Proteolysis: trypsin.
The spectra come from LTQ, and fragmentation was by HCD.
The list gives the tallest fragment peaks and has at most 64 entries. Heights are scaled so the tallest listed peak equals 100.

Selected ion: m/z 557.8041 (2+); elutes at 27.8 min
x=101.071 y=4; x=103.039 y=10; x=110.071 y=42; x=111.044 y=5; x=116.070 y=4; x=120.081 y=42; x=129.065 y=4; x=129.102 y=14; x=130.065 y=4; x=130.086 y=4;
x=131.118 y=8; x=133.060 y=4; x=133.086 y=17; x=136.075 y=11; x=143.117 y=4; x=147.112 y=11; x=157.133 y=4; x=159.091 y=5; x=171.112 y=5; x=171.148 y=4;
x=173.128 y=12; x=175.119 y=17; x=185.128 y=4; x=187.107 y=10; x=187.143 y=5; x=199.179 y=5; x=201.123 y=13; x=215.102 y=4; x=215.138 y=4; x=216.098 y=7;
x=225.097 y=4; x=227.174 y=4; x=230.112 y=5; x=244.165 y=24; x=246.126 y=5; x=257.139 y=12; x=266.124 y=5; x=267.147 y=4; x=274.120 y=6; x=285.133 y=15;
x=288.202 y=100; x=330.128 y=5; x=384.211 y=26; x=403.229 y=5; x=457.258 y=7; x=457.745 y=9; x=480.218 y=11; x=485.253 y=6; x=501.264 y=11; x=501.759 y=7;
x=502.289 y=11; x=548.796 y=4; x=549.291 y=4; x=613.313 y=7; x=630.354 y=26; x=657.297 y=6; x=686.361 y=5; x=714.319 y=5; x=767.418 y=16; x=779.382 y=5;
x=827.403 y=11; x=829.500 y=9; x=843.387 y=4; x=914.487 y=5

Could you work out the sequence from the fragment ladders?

Precursor at m/z 557.8041 and 2+, hence neutral mass 1113.594 Da.

y ladder from the C-terminus, baseline water + proton = 19.018:
y1 175.119: +156.101 = R
y2 288.202: +113.083 = L/I
y3 403.229: +115.027 = D
y5 630.354: +227.125 = maybe A + R, or L/I + N, or Q + V; order not shown
y6 767.418: +137.064 = H
y7 914.487: +147.069 = F
Remaining mass between the last y ion and MH+: 200.11 = maybe L/I + S, or T + V; order not shown

b ladder (N-terminus first), start = proton (1.007):
b2 201.123: +200.116 = maybe L/I + S, or T + V; order not shown
b4 485.253: +284.130 = maybe F + H; order not shown
b5 613.313: +128.060 = Q
b7 827.403: +214.090 = maybe D + V; order not shown
Remaining mass between the last b ion and MH+ - H2O: 269.19 = maybe L/I + R; order not shown

The complement of y 403.229 lies 99.07 from b 613.313: V

Result: [gap 200.116]FHQVDLR, incomplete where a mass is shown. L is written for L/I.

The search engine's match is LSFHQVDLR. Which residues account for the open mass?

200.116 = LS (calculated 200.116)
Whole peptide: calculated 1113.593 Da, measured 1113.594.

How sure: 99%
Interpreted peaks:
m/z 175.12: y1
m/z 288.20: y2
m/z 403.23: y3
m/z 630.35: y5
m/z 767.42: y6
m/z 384.21: y6 2+
m/z 914.49: y7
m/z 457.75: y7 2+
m/z 501.26: y8 2+
m/z 201.12: b2
m/z 485.25: b4
m/z 613.31: b5
m/z 827.40: b7
m/z 173.13: a2
m/z 457.26: a4
m/z 548.80: precursor-H2O 2+
m/z 549.29: precursor-NH3 2+
m/z 187.11: internal-VD-CO
m/z 215.10: internal-VD
m/z 257.14: internal-FH-CO
m/z 266.12: internal-HQ
m/z 285.13: internal-FH
m/z 480.22: internal-HQVD
m/z 101.07: imm. Q
m/z 110.07: imm. H
m/z 120.08: imm. F